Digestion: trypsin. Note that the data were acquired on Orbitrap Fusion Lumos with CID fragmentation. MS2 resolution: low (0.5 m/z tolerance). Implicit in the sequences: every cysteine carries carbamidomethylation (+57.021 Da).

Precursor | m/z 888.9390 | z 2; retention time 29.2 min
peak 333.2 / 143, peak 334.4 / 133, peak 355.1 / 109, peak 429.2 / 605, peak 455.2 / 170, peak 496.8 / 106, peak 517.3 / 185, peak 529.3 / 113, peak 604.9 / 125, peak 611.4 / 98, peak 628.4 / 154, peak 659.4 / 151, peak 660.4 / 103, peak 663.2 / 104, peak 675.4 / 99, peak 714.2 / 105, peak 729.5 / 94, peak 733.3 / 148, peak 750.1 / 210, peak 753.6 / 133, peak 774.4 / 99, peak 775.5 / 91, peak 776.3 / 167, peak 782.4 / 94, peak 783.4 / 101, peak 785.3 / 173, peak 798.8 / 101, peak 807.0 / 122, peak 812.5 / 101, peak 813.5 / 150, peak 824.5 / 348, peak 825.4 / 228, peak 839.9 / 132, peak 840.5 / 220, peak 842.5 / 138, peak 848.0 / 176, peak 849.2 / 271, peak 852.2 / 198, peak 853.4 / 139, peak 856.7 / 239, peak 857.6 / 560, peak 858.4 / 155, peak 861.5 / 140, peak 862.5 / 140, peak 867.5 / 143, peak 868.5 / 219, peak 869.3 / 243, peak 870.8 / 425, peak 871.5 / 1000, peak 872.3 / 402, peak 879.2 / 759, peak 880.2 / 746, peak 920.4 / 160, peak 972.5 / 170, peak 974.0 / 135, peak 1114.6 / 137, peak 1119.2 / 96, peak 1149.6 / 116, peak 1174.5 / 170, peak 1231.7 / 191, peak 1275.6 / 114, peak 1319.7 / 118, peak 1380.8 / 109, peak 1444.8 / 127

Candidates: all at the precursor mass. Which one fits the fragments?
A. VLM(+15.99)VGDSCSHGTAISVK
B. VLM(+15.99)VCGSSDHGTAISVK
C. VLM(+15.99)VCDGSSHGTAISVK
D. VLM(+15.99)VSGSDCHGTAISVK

The answer is D. b and y ions matched to peaks: 8 for A, 8 for B, 8 for C and 11 for D.

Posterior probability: 99%
Ions assigned:
m/z 1231.7: y12
m/z 517.3: y5
m/z 1174.5: y11
m/z 972.5: y9
m/z 333.2: y3
m/z 1444.8: b14
m/z 812.5: y8
m/z 675.4: y7